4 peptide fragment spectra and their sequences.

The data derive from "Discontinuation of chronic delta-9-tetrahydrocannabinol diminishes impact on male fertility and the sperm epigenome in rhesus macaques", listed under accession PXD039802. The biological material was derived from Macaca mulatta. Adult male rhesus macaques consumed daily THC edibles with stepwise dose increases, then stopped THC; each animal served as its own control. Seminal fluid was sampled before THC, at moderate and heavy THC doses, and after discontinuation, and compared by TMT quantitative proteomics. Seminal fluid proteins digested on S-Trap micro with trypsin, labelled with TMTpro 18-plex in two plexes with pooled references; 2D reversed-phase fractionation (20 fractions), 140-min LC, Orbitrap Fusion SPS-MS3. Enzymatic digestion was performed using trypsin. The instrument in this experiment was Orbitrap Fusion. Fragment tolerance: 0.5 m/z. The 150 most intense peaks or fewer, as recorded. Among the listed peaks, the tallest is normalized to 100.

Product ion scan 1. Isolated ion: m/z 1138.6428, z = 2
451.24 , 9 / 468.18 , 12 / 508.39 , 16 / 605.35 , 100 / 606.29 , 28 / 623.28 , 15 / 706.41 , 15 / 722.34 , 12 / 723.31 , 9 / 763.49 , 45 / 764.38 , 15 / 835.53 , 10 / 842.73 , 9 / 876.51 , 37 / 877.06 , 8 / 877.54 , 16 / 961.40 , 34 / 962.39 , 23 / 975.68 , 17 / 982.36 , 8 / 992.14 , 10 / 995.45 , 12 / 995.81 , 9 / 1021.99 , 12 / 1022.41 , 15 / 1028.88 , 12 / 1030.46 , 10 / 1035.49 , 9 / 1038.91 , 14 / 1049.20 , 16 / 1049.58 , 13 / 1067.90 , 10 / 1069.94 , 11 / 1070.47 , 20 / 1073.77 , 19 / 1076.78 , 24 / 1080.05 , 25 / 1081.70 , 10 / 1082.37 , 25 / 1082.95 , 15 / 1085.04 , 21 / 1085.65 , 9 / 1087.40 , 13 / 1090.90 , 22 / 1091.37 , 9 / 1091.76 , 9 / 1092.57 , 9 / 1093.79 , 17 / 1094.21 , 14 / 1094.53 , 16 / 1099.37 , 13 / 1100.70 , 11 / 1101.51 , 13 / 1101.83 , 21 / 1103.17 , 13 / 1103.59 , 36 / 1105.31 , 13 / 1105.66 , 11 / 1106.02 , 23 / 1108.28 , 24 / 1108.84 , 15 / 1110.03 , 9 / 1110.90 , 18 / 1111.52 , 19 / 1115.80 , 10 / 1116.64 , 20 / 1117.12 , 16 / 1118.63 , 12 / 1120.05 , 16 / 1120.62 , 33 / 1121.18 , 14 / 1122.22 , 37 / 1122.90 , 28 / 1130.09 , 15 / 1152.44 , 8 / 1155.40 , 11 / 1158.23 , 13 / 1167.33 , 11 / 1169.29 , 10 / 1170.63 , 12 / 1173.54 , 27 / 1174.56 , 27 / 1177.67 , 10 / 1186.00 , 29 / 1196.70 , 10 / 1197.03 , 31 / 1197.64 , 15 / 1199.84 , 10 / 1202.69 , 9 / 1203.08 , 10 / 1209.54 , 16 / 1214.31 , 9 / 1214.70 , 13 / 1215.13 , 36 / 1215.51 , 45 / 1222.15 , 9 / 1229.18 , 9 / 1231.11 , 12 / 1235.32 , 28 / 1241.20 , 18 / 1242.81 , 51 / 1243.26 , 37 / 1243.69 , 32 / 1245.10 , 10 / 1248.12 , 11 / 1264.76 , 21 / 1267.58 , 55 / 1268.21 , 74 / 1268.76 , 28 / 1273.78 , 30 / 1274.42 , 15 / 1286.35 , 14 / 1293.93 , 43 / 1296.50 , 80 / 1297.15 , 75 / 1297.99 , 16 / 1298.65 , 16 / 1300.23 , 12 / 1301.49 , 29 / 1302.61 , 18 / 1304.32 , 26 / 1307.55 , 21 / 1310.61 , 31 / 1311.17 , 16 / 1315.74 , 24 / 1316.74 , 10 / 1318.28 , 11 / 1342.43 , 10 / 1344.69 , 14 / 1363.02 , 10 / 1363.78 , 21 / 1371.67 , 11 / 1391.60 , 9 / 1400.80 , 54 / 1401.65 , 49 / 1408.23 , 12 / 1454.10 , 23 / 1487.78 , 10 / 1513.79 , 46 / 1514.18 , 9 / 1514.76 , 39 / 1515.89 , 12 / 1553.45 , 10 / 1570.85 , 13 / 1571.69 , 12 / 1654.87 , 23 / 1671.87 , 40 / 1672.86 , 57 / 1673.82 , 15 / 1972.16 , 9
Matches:
1) [+304.2071]-YSSFGDLVQVLGTPGK[+304.2071]: almost certain
Residues the ladder does not order: S2-F4, G5-D6
Labelled peaks: y1 = 451.24, y2 = 508.39, y3 = 605.35, y4 = 706.41, y5 = 763.49, y6 = 876.51, y7 = 975.68, y8 = 1103.59, y9 = 1202.69, y10 = 1315.74, y12 = 1487.78, b1 = 468.18, b6 = 961.40, b8 = 1173.54, b10 = 1400.80, b11 = 1513.79, b12 = 1570.85, b13 = 1671.87, y8-H2O = 1085.65, b13-NH3 = 1654.87, y3 iso1 = 606.29, y5 iso1 = 764.38, b6 iso1 = 962.39, y10 iso1 = 1316.74, b10 iso1 = 1401.65, b12 iso1 = 1571.69

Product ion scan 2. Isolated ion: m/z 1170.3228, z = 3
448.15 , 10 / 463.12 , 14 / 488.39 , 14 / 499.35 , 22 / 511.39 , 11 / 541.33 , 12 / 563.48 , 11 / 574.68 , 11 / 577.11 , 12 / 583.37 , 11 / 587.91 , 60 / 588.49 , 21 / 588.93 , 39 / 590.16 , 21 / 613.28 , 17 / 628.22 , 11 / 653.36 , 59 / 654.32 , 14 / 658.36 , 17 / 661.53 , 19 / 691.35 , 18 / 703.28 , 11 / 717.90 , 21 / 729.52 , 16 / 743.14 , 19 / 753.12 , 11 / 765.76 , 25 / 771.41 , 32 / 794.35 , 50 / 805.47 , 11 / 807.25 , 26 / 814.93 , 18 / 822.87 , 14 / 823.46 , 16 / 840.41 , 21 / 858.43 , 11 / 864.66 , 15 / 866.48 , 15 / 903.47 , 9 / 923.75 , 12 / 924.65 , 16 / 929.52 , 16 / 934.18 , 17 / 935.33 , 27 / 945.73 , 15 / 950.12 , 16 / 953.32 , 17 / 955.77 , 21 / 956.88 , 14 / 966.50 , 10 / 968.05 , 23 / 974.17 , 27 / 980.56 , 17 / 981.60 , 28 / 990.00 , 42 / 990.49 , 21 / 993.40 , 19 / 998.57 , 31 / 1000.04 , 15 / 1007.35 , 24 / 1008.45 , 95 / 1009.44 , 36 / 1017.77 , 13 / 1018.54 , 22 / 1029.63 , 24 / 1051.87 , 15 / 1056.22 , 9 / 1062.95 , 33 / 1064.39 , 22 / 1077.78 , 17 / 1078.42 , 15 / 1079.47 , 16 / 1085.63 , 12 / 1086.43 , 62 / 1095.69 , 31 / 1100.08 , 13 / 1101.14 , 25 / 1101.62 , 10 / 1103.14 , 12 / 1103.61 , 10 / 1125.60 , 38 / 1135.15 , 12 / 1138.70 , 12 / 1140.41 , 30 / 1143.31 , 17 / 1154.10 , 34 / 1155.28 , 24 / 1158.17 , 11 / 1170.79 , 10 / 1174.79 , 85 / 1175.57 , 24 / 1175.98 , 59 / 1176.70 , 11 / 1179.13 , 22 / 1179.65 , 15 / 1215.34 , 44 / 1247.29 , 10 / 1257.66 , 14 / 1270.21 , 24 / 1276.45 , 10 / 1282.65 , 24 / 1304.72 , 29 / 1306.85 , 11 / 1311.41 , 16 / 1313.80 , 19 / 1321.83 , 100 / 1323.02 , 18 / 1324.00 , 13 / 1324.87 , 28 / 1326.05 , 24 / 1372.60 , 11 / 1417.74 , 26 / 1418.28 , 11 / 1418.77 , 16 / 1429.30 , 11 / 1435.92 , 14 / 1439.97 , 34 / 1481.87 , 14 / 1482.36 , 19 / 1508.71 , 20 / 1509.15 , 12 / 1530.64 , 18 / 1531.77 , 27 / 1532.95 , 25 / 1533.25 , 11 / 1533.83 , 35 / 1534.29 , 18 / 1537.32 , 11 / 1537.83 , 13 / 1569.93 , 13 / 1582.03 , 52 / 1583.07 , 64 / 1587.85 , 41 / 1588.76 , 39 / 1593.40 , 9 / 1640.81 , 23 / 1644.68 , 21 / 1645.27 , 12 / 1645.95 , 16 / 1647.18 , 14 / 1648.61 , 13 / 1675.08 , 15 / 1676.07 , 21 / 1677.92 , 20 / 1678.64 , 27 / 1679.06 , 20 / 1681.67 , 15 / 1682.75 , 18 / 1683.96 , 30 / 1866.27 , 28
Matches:
1) [+304.2071]-STC[+57.0215]PPC[+57.0215]PAELLGGPSVFLFPPK[+304.2071]PK[+304.2071]: almost certain
Residues the ladder does not order: S1-T2, P4-E9, G13-V16, F17-L18, P21-K24
Labelled peaks: y4 = 1077.78, y5 = 1174.79, y5^2 = 587.91, y6 = 1321.83, y8 = 1582.03, y13^2 = 990.00, y15^2 = 1103.14, y22^2 = 1509.15, b3 = 653.36, b9 = 1304.72, b10 = 1417.74, b12 = 1587.85, b12^2 = 794.35, b3 iso1 = 654.32, y6 iso1 = 1323.02, b12 iso1 = 1588.76

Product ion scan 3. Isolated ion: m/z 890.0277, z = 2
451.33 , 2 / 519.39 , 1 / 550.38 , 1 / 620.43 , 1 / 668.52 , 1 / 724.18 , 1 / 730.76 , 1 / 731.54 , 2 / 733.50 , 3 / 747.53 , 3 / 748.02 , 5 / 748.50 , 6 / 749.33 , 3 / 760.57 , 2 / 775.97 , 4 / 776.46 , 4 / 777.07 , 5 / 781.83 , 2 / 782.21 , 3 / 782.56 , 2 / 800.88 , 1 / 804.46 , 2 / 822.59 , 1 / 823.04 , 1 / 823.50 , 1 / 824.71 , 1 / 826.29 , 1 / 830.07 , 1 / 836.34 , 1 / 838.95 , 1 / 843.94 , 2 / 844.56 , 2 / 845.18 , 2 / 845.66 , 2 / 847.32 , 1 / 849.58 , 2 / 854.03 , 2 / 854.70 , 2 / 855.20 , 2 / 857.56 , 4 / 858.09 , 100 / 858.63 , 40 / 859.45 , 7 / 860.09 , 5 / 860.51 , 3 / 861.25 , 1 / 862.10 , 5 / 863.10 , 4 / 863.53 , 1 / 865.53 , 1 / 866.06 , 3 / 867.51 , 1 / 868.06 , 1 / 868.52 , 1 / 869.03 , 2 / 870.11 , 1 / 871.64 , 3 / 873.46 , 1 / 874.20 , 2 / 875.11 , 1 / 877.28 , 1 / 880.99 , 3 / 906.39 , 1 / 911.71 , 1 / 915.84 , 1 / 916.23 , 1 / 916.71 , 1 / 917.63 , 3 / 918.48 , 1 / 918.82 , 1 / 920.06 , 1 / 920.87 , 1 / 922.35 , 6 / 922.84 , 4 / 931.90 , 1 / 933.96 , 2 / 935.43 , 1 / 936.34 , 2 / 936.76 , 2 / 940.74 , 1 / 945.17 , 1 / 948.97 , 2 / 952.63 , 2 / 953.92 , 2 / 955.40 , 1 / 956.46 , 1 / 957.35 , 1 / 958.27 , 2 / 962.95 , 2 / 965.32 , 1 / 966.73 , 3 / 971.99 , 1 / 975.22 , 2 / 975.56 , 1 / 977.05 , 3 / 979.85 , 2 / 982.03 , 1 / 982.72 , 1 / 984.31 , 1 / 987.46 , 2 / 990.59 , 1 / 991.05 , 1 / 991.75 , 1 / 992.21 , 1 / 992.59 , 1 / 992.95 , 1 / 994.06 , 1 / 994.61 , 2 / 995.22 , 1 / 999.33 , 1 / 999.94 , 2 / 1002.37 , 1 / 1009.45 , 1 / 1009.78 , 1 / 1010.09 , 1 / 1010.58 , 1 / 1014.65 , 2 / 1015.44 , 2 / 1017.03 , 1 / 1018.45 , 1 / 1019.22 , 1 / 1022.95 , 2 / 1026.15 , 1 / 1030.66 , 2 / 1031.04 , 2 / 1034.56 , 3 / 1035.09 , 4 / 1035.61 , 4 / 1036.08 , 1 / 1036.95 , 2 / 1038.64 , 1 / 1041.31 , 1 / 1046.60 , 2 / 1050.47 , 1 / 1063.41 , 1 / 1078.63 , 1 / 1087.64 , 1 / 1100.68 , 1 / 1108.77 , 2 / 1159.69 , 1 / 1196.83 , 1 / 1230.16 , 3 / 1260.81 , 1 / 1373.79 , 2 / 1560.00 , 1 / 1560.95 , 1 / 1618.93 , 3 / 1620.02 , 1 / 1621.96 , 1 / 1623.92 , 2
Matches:
1) [+304.2071]-TLTLALIWQLM[+15.9949]R: highly likely
Residues the ladder does not order: L2-L4, I7-R12
Labelled peaks: y8 = 1046.60, y11 = 1373.79, b4 = 733.50, b5 = 804.46, b6 = 917.63, a5 = 776.46, precursor-H2O^2 = 880.99, b6 iso1 = 918.48

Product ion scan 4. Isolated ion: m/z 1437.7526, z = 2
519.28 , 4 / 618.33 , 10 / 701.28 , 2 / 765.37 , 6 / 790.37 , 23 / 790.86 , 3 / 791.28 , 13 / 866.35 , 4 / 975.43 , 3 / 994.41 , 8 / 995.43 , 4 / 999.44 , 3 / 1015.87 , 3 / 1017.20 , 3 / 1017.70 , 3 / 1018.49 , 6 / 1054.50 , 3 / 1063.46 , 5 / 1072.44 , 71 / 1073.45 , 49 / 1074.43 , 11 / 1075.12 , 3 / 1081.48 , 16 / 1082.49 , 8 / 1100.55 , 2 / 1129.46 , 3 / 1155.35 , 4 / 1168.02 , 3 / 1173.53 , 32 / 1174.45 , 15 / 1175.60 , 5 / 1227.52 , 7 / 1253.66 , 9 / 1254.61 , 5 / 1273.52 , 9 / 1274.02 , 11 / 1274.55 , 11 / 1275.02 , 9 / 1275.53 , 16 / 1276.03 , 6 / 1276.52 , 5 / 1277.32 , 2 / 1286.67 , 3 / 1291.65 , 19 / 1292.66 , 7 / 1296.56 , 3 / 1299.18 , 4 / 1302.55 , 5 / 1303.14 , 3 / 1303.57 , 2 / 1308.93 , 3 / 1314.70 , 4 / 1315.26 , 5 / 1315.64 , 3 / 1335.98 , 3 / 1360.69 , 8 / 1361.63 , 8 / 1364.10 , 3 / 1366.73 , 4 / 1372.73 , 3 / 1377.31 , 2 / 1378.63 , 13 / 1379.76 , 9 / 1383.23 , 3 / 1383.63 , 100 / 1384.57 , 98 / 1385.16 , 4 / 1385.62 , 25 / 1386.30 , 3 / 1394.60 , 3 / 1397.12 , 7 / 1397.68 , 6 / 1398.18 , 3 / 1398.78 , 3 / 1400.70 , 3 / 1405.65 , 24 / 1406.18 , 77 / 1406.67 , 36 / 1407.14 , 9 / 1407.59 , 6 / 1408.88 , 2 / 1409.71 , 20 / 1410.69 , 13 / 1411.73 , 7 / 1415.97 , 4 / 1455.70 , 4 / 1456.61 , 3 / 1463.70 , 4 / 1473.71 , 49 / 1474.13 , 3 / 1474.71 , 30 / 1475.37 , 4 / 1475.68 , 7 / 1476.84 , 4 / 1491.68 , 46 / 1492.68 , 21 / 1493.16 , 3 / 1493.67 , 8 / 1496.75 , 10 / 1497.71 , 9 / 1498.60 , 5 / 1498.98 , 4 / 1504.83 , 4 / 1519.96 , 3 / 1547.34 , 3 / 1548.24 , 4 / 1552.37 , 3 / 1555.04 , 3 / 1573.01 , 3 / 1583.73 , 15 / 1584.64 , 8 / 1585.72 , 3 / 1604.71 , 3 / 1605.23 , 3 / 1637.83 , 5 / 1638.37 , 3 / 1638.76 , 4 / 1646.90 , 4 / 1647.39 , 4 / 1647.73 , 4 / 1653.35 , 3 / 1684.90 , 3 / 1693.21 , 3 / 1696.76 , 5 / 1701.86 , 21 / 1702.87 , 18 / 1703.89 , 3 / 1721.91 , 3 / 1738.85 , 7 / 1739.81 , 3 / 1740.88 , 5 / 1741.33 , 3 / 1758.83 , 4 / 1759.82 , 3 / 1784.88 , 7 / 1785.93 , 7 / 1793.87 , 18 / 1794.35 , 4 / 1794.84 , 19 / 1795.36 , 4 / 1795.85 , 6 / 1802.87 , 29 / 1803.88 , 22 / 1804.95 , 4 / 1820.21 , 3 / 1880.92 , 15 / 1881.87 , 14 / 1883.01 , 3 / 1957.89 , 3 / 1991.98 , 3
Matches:
1) [+304.2071]-DVVM[+15.9949]TQSPLSLPITPGQPASISC[+57.0215]R: almost certain
Residues the ladder does not order: D1-V2, G16-Q17, P18-R24
Labelled peaks: y7 = 790.37, y9 = 975.43, y10 = 1072.44, y11 = 1173.53, y12 = 1286.67, y13 = 1383.63, y14 = 1496.75, y15 = 1583.73, y16 = 1696.76, y17 = 1793.87, y18 = 1880.92, b2 = 519.28, b3 = 618.33, b4 = 765.37, b5 = 866.35, b6 = 994.41, b7 = 1081.48, b9 = 1291.65, b10 = 1378.63, b11 = 1491.68, b13 = 1701.86, b14 = 1802.87, y10-H2O = 1054.50, y19-NH3 = 1991.98, b7-H2O = 1063.46, b9-H2O = 1273.52, b9-NH3 = 1274.55, b10-H2O = 1360.69, b11-H2O = 1473.71, b13-NH3 = 1684.90, b14-H2O = 1784.88, a11 = 1463.70, b6 iso1 = 995.43, y10 iso1 = 1073.45, b7 iso1 = 1082.49, y11 iso1 = 1174.45, b9 iso1 = 1292.66, b10 iso1 = 1379.76, y13 iso1 = 1384.57, b11 iso1 = 1492.68, y14 iso1 = 1497.71, y15 iso1 = 1584.64, b13 iso1 = 1702.87, b14 iso1 = 1803.88, y18 iso1 = 1881.87